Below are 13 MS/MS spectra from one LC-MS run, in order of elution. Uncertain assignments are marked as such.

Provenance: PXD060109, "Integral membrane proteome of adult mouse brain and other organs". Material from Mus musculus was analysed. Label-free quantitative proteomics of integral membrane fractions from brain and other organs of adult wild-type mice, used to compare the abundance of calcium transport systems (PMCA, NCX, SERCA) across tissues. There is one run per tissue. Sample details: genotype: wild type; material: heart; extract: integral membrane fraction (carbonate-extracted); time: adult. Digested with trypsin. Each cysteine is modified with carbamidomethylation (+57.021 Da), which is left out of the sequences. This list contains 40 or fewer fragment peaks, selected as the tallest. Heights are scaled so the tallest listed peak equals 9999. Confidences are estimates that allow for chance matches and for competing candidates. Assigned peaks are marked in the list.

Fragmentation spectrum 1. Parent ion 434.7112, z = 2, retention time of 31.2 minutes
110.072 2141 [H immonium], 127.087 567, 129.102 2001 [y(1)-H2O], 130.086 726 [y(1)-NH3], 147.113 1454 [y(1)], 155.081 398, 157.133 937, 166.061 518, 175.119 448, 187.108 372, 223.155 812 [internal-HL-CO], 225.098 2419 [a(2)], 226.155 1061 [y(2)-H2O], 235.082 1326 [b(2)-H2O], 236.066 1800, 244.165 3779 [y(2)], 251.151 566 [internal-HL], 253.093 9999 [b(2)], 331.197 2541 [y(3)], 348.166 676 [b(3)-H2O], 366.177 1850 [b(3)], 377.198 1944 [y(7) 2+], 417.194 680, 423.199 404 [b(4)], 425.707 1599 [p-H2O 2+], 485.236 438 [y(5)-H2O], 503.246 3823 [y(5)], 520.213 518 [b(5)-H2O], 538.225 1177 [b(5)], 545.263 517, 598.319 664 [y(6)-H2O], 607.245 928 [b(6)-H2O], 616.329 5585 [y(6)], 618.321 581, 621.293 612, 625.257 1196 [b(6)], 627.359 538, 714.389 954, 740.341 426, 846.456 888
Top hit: DHLGDSPK (prob. 99%)
Calculated monoisotopic mass: 867.4086 Da
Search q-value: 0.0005
Order not fixed by the main ion series: none

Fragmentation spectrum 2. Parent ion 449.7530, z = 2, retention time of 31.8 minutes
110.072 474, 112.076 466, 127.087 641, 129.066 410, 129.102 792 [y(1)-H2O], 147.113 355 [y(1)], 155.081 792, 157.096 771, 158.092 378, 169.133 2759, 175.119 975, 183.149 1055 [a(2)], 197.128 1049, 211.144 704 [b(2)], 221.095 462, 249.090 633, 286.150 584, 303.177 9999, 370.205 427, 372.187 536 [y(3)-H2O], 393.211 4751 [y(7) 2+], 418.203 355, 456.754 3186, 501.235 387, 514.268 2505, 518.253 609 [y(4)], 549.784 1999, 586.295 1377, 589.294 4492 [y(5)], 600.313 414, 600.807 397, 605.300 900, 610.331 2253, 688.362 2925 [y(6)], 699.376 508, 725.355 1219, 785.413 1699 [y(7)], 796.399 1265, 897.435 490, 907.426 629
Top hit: LPVAQS(fo)QK (prob. 85%); alternatively something unlisted (prob. 15%)
Calculated monoisotopic mass: 897.4920 Da
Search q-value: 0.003
Order not fixed by the main ion series: Q5-Q7

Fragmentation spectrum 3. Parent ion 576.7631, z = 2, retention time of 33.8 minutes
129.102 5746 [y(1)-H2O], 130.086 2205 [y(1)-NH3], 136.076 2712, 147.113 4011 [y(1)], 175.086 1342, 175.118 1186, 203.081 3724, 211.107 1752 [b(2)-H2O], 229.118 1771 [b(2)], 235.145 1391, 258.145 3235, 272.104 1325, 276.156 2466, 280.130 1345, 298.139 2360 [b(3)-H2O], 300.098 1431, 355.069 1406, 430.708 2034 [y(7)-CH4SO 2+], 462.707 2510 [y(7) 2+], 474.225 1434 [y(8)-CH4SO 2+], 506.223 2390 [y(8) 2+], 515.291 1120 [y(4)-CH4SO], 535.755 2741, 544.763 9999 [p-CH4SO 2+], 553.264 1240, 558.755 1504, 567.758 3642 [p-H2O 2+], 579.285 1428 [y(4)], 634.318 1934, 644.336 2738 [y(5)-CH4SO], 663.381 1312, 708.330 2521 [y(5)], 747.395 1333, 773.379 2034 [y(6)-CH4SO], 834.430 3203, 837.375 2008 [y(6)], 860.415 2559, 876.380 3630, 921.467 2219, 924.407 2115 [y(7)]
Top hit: (fo)-ISSEEERM(ox)K (prob. 90%)
Calculated monoisotopic mass: 1151.5129 Da
Order not fixed by the main ion series: E6-M8

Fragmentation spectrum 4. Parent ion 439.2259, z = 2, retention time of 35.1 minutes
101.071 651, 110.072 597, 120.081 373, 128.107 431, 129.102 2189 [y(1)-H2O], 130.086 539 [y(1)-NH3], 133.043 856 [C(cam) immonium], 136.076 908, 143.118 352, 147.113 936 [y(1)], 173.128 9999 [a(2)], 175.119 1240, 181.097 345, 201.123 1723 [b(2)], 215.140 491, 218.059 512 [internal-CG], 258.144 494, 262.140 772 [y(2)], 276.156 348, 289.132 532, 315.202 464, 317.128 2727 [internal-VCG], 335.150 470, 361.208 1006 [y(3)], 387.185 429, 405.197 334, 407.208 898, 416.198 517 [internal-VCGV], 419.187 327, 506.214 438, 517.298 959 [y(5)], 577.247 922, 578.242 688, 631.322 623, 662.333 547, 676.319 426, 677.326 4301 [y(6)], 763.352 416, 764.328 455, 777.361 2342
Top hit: TVCGVVS(fo)K (prob. 90%)
Calculated monoisotopic mass: 876.4375 Da
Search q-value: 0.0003
Order not fixed by the main ion series: T1-V2, G4-V5

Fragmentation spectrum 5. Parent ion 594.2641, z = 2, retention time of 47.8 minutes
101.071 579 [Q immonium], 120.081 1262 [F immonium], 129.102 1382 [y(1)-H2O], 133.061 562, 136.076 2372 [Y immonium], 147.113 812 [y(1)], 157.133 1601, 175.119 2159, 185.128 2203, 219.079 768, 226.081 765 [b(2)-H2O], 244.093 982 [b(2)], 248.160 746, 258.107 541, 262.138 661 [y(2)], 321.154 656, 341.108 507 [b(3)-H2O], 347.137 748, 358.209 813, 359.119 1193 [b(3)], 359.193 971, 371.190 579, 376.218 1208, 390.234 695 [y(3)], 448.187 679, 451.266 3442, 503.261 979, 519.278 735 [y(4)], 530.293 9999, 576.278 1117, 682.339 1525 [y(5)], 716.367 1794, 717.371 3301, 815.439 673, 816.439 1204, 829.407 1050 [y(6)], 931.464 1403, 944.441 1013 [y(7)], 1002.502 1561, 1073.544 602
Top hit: (fo)-SQDFYEKDK (prob. 55%); alternatively S(fo)QDFYEKDK (prob. 35%)

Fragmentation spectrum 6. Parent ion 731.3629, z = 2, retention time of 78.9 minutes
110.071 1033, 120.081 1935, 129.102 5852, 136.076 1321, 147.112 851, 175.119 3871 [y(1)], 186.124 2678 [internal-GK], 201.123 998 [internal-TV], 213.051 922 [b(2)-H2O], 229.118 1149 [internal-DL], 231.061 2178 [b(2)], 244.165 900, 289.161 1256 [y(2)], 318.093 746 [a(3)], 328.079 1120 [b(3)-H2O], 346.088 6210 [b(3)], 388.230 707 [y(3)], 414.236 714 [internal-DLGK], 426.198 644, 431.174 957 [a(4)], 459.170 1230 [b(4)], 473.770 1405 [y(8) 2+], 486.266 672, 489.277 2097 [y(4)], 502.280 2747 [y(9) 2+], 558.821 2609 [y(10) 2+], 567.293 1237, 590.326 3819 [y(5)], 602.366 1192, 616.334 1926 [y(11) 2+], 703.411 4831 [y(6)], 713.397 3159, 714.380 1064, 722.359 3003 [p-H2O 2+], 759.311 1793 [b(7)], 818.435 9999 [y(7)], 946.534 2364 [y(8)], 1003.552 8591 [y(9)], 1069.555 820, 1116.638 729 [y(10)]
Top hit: (fo)-SDDLGKDLTTVNR (prob. 80%); alternatively S(fo)DDLGKDLTTVNR (prob. 5%)

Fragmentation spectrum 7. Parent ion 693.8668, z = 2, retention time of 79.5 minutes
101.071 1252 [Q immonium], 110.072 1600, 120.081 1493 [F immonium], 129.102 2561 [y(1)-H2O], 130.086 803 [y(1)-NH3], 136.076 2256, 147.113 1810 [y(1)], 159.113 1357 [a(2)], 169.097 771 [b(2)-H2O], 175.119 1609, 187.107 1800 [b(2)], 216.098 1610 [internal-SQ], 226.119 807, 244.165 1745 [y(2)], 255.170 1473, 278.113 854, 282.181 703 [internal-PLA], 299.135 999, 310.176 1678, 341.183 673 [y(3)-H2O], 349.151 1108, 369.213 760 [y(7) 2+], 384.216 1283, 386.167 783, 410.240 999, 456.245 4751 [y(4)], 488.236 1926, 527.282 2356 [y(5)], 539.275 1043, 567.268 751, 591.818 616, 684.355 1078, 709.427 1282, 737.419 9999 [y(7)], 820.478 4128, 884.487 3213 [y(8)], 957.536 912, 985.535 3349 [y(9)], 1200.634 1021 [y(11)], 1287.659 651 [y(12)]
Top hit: VSSQTFPLAPS(fo)PK (prob. 90%)
Calculated monoisotopic mass: 1385.7191 Da
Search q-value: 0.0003
Order not fixed by the main ion series: S3-Q4, P7-L8, P10-S11

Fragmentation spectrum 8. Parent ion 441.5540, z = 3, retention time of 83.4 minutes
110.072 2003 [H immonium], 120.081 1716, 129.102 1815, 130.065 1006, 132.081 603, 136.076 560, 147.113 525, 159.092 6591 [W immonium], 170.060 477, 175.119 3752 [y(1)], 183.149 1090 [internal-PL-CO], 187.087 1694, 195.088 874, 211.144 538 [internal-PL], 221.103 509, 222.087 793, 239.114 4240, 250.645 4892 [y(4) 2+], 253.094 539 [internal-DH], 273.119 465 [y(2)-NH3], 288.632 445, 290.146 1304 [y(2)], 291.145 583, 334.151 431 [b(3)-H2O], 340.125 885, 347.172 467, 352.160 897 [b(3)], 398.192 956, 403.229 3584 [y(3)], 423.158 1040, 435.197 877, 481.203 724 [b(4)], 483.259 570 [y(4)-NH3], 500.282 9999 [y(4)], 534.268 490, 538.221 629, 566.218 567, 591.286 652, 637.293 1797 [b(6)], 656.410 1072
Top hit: VDHT(fo)VGWPLDR (prob. 75%); alternatively (fo)-VDHTVGWPLDR (prob. 10%); alternatively something unlisted (prob. 15%)

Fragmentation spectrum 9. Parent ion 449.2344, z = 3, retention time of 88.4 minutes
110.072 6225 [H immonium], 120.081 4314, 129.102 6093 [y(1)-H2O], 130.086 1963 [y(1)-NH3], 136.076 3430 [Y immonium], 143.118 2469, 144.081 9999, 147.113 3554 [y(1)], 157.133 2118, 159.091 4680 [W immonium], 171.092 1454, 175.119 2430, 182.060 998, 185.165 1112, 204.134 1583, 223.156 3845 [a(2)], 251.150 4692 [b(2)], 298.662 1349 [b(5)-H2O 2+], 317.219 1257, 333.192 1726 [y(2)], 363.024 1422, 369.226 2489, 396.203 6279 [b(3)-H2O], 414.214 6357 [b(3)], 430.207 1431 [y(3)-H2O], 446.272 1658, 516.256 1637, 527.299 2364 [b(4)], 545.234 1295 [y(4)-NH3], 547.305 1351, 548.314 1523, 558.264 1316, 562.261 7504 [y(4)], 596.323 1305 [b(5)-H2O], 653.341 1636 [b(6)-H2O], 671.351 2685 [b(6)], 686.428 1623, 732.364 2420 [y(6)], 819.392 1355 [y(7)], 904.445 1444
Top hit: HIYLSGINS(fo)WK (prob. 90%)
Calculated monoisotopic mass: 1344.6826 Da
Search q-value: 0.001
Order not fixed by the main ion series: H1-I2, N8-S9

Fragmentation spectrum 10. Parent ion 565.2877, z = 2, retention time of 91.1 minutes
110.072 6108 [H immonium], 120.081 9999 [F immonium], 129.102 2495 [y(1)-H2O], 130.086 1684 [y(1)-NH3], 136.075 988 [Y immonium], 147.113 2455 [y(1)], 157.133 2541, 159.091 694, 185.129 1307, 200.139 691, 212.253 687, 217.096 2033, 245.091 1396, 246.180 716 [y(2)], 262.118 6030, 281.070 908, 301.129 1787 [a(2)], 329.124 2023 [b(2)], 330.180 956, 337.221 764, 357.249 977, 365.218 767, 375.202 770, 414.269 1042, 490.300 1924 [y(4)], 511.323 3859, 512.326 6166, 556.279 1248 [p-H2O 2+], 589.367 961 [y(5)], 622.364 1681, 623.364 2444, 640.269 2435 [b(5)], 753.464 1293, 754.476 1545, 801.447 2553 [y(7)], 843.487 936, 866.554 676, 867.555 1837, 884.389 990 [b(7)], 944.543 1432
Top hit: (fo)-YHPDVPFVK (prob. 85%); alternatively something unlisted (prob. 15%)
Calculated monoisotopic mass: 1128.5604 Da
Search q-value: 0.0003
Order not fixed by the main ion series: Y1-H2, P3-D4, P6-F7

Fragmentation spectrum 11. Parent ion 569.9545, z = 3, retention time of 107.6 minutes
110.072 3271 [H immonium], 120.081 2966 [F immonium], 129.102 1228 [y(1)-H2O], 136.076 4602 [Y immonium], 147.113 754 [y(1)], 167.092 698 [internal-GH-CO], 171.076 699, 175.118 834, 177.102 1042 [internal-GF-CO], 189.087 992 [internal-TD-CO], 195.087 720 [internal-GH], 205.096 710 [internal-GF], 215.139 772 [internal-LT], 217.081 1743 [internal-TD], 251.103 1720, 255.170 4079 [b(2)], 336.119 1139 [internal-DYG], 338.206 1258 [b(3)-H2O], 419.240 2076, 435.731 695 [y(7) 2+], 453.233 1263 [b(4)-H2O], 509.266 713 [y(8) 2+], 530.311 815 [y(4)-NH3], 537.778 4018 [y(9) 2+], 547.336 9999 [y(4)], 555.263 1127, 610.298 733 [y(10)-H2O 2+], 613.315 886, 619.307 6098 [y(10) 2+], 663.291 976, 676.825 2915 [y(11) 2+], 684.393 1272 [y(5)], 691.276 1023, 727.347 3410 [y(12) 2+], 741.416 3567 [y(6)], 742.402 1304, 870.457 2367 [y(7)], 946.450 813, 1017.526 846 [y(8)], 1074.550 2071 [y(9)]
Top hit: (fo)-ILTDYGFEGHPFRK (prob. 85%); alternatively something unlisted (prob. 15%)
Calculated monoisotopic mass: 1706.8417 Da
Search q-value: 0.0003
Order not fixed by the main ion series: I1-L2, P11-R13

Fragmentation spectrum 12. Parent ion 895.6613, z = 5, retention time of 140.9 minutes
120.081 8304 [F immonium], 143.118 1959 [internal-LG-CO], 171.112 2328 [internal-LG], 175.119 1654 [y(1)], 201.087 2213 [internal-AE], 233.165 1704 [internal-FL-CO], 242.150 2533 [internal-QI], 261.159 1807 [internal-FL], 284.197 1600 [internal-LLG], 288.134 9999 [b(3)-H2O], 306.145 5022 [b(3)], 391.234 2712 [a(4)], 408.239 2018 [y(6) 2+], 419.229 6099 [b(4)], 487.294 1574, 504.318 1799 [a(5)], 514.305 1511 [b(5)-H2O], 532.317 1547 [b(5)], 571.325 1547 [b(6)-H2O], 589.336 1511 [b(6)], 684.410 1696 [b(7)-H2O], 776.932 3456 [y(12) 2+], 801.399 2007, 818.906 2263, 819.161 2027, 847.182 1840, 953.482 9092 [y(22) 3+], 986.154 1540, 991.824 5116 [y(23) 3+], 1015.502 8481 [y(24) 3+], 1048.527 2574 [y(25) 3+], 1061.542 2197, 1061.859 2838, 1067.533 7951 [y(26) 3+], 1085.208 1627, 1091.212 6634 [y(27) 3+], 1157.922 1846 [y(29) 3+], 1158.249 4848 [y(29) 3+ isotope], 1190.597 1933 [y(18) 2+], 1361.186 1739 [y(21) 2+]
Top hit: GTFLLGLAETSLAGVAN(deam)HLLDCFIYEDQIRPQDREELLR (prob. 45%); alternatively GTFLLGLAETSLAGVANHLLDCFIYEDQIRPQDREELLR picked at isotope +1 (prob. 30%); alternatively something unlisted (prob. 25%)

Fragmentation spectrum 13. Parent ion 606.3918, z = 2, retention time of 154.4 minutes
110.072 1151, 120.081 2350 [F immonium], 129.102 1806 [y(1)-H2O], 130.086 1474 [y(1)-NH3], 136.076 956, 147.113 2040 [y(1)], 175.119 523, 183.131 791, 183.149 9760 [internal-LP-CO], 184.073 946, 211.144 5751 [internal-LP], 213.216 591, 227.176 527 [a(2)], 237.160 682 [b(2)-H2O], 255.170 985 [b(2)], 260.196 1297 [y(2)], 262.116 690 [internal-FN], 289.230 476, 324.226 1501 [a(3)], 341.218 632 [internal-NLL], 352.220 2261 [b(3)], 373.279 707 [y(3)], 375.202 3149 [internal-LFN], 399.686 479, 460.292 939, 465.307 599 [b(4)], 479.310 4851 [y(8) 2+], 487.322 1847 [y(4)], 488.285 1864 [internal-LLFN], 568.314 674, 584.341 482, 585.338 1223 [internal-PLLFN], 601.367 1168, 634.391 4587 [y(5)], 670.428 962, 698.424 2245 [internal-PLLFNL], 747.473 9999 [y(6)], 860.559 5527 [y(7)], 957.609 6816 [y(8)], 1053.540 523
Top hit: (fo)-ILPLLFNLLK (prob. 85%); alternatively something unlisted (prob. 15%)
Calculated monoisotopic mass: 1210.7689 Da
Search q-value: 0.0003
Order not fixed by the main ion series: I1-L2